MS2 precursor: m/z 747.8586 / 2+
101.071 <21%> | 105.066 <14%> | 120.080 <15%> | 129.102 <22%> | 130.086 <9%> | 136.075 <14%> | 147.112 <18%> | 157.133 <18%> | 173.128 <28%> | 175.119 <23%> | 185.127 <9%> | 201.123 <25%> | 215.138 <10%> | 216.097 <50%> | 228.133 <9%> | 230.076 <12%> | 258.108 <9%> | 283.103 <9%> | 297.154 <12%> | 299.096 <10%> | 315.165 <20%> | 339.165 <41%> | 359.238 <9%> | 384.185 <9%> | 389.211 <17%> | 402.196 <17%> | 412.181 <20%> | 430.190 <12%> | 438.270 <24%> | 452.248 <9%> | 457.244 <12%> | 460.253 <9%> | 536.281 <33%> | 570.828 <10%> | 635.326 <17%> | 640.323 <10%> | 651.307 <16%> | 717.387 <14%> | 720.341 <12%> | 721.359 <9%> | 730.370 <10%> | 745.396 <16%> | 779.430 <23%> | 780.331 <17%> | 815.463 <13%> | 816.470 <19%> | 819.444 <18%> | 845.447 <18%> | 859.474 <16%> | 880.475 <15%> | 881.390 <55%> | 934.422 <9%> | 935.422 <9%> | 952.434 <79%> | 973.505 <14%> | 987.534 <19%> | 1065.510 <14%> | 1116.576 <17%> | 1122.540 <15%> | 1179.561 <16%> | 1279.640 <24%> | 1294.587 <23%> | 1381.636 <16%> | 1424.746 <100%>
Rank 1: ISN[+0.9840]GGLATEDFGNAK (95%)
Modified residues: deamidation on N3
Molecular formula: C63H99N17O25
Monoisotopic mass: 1493.6998 Da
Intensity explained: 40%
Backbone bonds with an ion: 10 of 14
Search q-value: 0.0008
From protein: Maltoporin (lamB, Q56652)
Residues: 346-360
Protein's organism: Vibrio cholerae
Measured neutral mass: 1493.703 Da
Peak labels:
952.434 y9
881.390 y8
536.281 y5
173.128 a2
201.123 b2
1294.587 y13
129.102 y1-H2O
315.165 y3-NH3
412.181 b5-H2O
147.112 y1
402.196 a5
389.211 y4
1179.561 y12
651.307 y6
1122.540 y11
120.080 imm. F
1065.510 y10
430.190 b5
230.076 internal N[+0.9840]GG
130.086 y1-NH3
935.422 y9-H2O 13C
228.133 internal GGL
934.422 y9-H2O

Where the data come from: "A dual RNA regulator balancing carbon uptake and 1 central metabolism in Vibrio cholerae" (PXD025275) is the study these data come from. Organism of origin: Vibrio cholerae O1 biovar El Tor str. N16961. Sample details: material: cell lysate immunoprecipitate; genotype: wild type with empty vector control; treatment: anti-FLAG pull-down; medium: LB; time: mid-log phase. The enzyme used for digestion was trypsin. MS2 spectra: HCD, acquired on Q Exactive Plus.